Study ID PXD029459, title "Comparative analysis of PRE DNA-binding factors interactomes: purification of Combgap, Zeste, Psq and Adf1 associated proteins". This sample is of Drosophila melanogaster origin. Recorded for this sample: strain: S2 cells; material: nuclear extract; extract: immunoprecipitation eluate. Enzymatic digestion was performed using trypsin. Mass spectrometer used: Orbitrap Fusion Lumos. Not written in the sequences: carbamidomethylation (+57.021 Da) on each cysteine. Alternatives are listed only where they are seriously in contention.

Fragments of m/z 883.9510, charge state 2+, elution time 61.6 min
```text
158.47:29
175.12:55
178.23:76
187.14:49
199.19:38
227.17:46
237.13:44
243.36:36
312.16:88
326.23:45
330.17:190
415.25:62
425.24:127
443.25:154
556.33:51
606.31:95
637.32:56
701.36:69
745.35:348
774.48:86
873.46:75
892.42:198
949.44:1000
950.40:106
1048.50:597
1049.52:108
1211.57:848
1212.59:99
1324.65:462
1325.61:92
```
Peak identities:
| m/z | ion |
|---|---|
| 175.12 | y1 |
| 227.17 | internal IL |
| 312.16 | b3-H2O |
| 330.17 | b3 |
| 425.24 | b4-H2O |
| 443.25 | b4 |
| 556.33 | b5 |
| 745.35 | y6 |
| 892.42 | y7 |
| 949.44 | y8 |
| 1048.50 | y9 |
| 1211.57 | y10 |
| 1324.65 | y11 |
Assignment: LDTILYVGFPEQSER [near certain, 99%]
Mods: none | Chemical formula: C80H123N19O26 | Monoisotopic mass: 1765.8887 Da | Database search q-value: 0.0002 | Organism: Drosophila melanogaster | Residues whose order the peaks leave open: L1-T3, P10-E14